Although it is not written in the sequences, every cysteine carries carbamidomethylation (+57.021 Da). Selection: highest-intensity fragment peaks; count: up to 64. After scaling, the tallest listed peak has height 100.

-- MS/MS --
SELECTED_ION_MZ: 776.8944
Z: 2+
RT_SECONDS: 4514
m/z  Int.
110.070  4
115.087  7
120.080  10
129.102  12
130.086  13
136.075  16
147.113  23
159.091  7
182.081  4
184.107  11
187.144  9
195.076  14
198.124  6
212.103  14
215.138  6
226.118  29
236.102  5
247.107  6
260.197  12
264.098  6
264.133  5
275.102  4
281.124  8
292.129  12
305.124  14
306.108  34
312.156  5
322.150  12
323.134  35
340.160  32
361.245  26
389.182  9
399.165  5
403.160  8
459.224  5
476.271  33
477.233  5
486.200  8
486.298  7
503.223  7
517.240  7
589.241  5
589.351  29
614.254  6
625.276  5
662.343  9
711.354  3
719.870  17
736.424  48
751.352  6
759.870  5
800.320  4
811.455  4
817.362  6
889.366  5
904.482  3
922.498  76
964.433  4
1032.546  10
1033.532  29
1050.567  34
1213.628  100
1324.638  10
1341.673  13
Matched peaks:
y1 +K 147.113
y2 +L 260.197
y3 +T 361.245
y4 +D 476.271
y5 +I 589.351
y6 +F 736.424
y7 +W 922.498
y8 +Q 1050.567
y9 +Y 1213.628
y10 +Q 1341.673
y11^2 +P 719.870
b2 +NP 212.103
b3 +Q 340.160
b4 +Y 503.223
b6 +QW 817.362
b7 +F 964.433
y1-H2O 129.102
y1-NH3 130.086
y7-H2O 904.482
y8-H2O 1032.546
y8-NH3 1033.532
y10-NH3 1324.638
y10-H2O^2 662.343
y11-NH3^2 711.354
b2-NH3 195.076
b3-H2O 322.150
b3-NH3 323.134
b4-NH3 486.200
b5-NH3 614.254
a2 184.107
internal TL-CO 187.144
internal PQ-CO 198.124
internal TL 215.138
internal PQ 226.118
internal QY-CO 264.133
internal QY 292.129
internal PQY 389.182
internal FIDT 477.233
internal PQYQ 517.240
internal YQWF 625.276
immonium F 120.080
immonium Y 136.075
immonium W 159.091
ID: NPQYQWFIDTLK
Match probability: 99%
Modified residues: none | Elemental formula: C74H105N17O20 | Bond coverage: 11 of 11 | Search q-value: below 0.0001 | Protein match: glutamate--tRNA ligase (SMACR_05130, A0A8S8ZMM9) | Measured neutral mass: 1551.774 Da

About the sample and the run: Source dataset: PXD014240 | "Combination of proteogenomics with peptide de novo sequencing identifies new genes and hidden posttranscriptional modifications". Sample: Sordaria macrospora. Conditions of this sample: strain: R19027 (wild type); genotype: wild type; genome: PRJNA391581; material: mycelium; time: 7 days; medium: BMM liquid medium; method: trypsin digestion, pH 8. Protease for the digest: trypsin.